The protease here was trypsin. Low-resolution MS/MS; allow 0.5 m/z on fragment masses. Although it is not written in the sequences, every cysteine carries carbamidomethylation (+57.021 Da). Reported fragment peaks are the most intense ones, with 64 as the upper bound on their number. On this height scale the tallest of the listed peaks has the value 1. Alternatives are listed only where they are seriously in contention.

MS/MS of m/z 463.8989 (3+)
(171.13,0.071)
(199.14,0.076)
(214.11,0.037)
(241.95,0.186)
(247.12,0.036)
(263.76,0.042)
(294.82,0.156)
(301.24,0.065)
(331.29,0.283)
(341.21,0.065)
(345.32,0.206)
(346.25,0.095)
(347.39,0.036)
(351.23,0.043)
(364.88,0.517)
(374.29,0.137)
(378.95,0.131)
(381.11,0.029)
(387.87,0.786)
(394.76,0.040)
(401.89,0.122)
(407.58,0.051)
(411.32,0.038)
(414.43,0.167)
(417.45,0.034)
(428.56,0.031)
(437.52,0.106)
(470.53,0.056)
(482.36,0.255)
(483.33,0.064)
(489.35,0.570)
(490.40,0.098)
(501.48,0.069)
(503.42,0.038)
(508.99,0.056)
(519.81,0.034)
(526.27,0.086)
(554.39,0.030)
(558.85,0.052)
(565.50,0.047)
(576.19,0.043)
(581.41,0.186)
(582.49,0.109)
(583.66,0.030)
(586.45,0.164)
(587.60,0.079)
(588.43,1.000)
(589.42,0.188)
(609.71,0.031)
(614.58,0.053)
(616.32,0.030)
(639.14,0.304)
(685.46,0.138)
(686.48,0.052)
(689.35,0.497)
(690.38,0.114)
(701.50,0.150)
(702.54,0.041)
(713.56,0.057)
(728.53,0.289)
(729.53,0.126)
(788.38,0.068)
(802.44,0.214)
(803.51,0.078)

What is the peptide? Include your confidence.
ICHDYIVDVQK
Assignment confidence: 0.99

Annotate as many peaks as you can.
294.82 (y5(2+)), 345.32 (b5(2+)), 374.29 (y3), 401.89 (b6(2+)), 411.32 (b3), 489.35 (y4), 508.99 (b8(2+)), 526.27 (b4), 588.43 (y5), 589.42 (y5 M+1), 639.14 (y10(2+)), 689.35 (b5), 690.38 (b5 M+1), 701.50 (y6), 702.54 (y6 M+1), 802.44 (b6), 803.51 (b6 M+1)

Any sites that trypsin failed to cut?
Count: 0.

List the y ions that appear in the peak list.
y3, y4, y5, y6 and y10.

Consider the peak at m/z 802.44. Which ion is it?
m/z 802.44 is due to b6, that is, the first 6 residues (ICHDYI), charge 1+.